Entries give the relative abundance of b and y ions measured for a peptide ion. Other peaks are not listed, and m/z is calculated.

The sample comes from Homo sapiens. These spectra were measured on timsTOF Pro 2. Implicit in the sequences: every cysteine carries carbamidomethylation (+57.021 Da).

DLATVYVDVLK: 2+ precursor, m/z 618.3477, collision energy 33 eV
736.424 ... 100 <y6>
500.271 ... 59 <b5>
1007.577 ... 59 <y9>
474.292 ... 56 <y4>
300.155 ... 47 <b3>
401.203 ... 43 <b4>
835.492 ... 38 <y7>
573.361 ... 34 <y5>
229.118 ... 22 <b2>
260.197 ... 18 <y2>
936.540 ... 18 <y8>

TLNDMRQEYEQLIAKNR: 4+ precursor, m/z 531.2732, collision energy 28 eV
601.378 ... 100 <y5>
357.735 ... 96 <y6++>
640.782 ... 68 <b10++>
430.208 ... 64 <b7++>
567.817 ... 56 <y9++>
417.257 ... 54 <y3>
488.294 ... 53 <y4>
714.462 ... 47 <y6>
632.338 ... 41 <y10++>
774.418 ... 28 <y12++>
971.563 ... 26 <y8>
1280.558 ... 26 <b10>
842.521 ... 20 <y7>

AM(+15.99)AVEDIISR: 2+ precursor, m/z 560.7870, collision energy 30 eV
290.117 ... 100 <b3>
732.389 ... 89 <y6>
603.346 ... 79 <y5>
262.151 ... 77 <y2>
389.185 ... 70 <b4>
375.235 ... 62 <y3>
488.319 ... 59 <y4>
902.494 ... 48 <y8>
831.457 ... 46 <y7>
633.255 ... 45 <b6>
1049.530 ... 15 <y9>
518.228 ... 9 <b5>

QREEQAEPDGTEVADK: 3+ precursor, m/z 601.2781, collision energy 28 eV
466.222 ... 100 <y9++>
871.390 ... 87 <b7>
931.437 ... 81 <y9>
621.273 ... 66 <b11++>
742.348 ... 52 <b6>
561.288 ... 48 <y5>
671.311 ... 46 <b5>

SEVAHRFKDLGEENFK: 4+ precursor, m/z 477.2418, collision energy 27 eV
685.347 ... 100 <b12++>
535.773 ... 64 <b9++>
723.331 ... 64 <y6>
691.857 ... 59 <y11++>
294.181 ... 56 <y2>
537.267 ... 55 <y4>
613.806 ... 54 <y10++>
217.082 ... 44 <b2>
666.309 ... 43 <y5>
760.386 ... 43 <y12++>
836.415 ... 41 <y7>
478.259 ... 36 <b8++>
408.224 ... 30 <y3>
955.511 ... 26 <b8>
316.150 ... 24 <b3>
827.416 ... 20 <b7>
951.442 ... 20 <y8>
795.905 ... 7 <y13++>